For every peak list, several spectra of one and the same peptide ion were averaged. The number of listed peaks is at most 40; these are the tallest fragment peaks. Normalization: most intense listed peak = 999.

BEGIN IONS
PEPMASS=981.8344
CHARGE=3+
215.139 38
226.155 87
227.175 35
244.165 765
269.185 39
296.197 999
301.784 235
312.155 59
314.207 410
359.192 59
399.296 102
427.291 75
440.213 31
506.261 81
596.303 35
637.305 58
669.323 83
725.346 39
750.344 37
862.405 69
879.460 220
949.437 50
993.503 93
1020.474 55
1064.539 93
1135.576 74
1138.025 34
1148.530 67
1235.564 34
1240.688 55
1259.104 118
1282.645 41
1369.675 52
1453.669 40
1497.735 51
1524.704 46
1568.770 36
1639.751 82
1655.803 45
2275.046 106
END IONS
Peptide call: LSILPVDQGVEHSAGASFAANPLYFDPK
Conf.: 99%
PTMs: none; Chemical formula: C135H203N33O41; Calculated mass: 2942.4814 Da; Share of listed intensity explained: 77%; Bond coverage: 15 of 27; Protein match: Fructose-bisphosphate aldolase class 1 (fbaB, P0A991); Residues: 68-95; Protein's organism: Escherichia coli; Residues the ladder does not order: L1-I3, P5-H12, G15-A16, P22-L23, P27-K28
Fragment ions:
226.155: y(2)-H2O
227.175: int(IL)
244.165: y(2)
296.197: b(3)-H2O
312.155: int(PVD)
314.207: b(3)
359.192: y(3)
399.296: a(4)
427.291: b(4)
440.213: int(PVDQ)
506.261: y(4)
596.303: int(PVDQGV)
669.323: y(5)
879.460: y(7)
993.503: y(8)
1064.539: y(9)
1135.576: y(10)
1259.104: y(24)++
1282.645: y(11)
1369.675: y(12)
1497.735: y(14)
1568.770: y(15)
1655.803: y(16)

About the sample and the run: The sample originates from Escherichia coli. Fragmentation method: HCD.